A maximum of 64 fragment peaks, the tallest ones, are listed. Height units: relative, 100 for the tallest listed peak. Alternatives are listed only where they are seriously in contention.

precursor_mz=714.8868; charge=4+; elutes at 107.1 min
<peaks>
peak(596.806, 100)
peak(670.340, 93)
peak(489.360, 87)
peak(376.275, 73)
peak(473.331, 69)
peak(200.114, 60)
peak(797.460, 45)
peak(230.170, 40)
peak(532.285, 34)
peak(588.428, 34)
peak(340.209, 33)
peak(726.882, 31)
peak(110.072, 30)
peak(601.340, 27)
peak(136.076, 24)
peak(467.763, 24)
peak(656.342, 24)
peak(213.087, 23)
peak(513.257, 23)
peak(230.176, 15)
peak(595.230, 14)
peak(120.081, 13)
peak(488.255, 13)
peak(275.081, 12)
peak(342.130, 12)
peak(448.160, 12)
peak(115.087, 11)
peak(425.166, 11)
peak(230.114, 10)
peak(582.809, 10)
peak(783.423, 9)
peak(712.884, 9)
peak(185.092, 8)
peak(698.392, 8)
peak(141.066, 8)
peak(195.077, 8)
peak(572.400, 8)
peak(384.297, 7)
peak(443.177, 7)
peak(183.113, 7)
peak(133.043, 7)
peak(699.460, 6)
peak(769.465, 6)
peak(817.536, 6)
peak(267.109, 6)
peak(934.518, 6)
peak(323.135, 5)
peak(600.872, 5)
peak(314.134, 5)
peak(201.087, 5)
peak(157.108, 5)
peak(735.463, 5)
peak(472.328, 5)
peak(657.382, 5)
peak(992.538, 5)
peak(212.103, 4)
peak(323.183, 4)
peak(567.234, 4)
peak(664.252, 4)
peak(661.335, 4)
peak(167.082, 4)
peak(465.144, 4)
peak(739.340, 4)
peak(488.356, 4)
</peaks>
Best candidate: (+229.16)-EEIPVHEEFILC(+57.02)GGAETQVLK(+229.16)
P(correct): 99%
Explained intensity: 62%; Bonds covered: 14 of 20; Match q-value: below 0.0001; From protein: Lipid droplet-associated hydrolase (LDAH, Q9H6V9); Position in protein: 7-27; Protein's organism: Homo sapiens; Observed mass: 2855.518 Da; Order not shown by the fragments: E1-E2, C12-E16, T17-Q18
Fragment annotation: y1+ 376.275, y2+ 489.360, y3+ 588.428, y5+ 817.536, b2+ 488.255, b3+ 601.340, b4+ 698.392, b5+ 797.460, b6+ 934.518, b6++ 467.763, b7++ 532.285, b8++ 596.806, b9++ 670.340, b10++ 726.882, b11++ 783.423, y2-NH3+ 472.328, y4-NH3+ 699.460, b9-H2O++ 661.335, a5+ 769.465, internal AE 201.087, internal TQ-H2O 212.103, internal TQ 230.114, internal HE 267.109, internal C(+57.02)GG 275.081, internal PVHEEF 739.340, imm H 110.072, imm F 120.081, imm C(cam) 133.043, cleaved tag 230.170

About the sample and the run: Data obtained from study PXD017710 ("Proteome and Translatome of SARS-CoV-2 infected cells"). Sample organism: Homo sapiens. Experimental condition: run type: fraction series; material: cells; fraction: 3. Cleavage enzyme: trypsin. Instrument = Q Exactive HF; fragmentation = HCD.